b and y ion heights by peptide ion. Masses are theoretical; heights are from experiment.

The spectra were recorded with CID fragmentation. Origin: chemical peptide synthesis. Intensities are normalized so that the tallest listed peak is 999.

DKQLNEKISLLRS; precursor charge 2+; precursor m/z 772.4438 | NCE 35
244.129 22 b2
262.151 27 y2
372.188 59 b3
375.235 39 y3
473.290 8 y8^2
485.272 58 b4
488.319 67 y4
530.311 14 y9^2
575.351 359 y5
585.330 9 b10^2
586.854 40 y10^2
599.315 30 b5
641.872 352 b11^2
650.883 152 y11^2
688.435 254 y6
714.930 999 y12^2
719.922 251 b12^2
728.357 153 b6
816.530 264 y7
856.452 65 b7
945.573 164 y8
969.536 95 b8
1056.568 30 b9
1059.616 334 y9
1169.652 31 b10
1172.700 291 y10
1282.737 45 b11
1300.758 62 y11

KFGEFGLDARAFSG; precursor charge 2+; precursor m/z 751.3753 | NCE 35
276.171 36 b2
310.140 7 y3
333.192 8 b3
362.175 4 y7^2
381.177 7 y4
390.208 2 b7^2
447.227 7 y9^2
462.235 54 b4
483.240 6 b9^2
537.278 57 y5
561.291 68 b10^2
585.283 5 y11^2
596.809 44 b11^2
608.315 999 y6
609.303 426 b5
666.325 38 b6
670.343 294 b12^2
687.328 92 y13^2
713.859 174 b13^2
723.342 202 y7
779.409 69 b7
836.426 70 y8
893.448 333 y9
894.436 879 b8
965.473 27 b9
1040.516 372 y10
1121.574 16 b10
1169.559 50 y11
1192.611 11 b11
1226.580 315 y12
1339.679 6 b12
1373.648 251 y13

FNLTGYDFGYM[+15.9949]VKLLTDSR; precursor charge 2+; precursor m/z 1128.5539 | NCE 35
375.203 32 b3
377.178 60 y3
476.250 41 b4
478.226 201 y4
533.272 42 b5
591.310 403 y5
621.332 20 y10^2
649.842 7 y11^2
696.335 78 b6
704.394 574 y6
723.376 140 y12^2
780.890 120 y13^2
811.362 294 b7
832.489 444 y7
833.403 209 b14^2
862.422 111 y14^2
889.945 21 b15^2
890.932 274 y15^2
931.557 291 y8
940.469 127 b16^2
941.456 602 y16^2
958.430 102 b8
997.982 221 b17^2
997.998 221 y17^2
1015.452 195 b9
1041.498 19 b18^2
1055.020 145 y18^2
1078.593 292 y9
1178.515 147 b10
1241.656 128 y10
1298.677 427 y11
1325.551 57 b11
1424.619 87 b12
1445.746 999 y12
1552.714 94 b13
1560.773 312 y13
1665.798 139 b14
1723.836 93 y14
1778.882 143 b15
1780.857 173 y15
1879.930 30 b16
1881.905 73 y16
1994.957 519 b17
1994.989 519 y17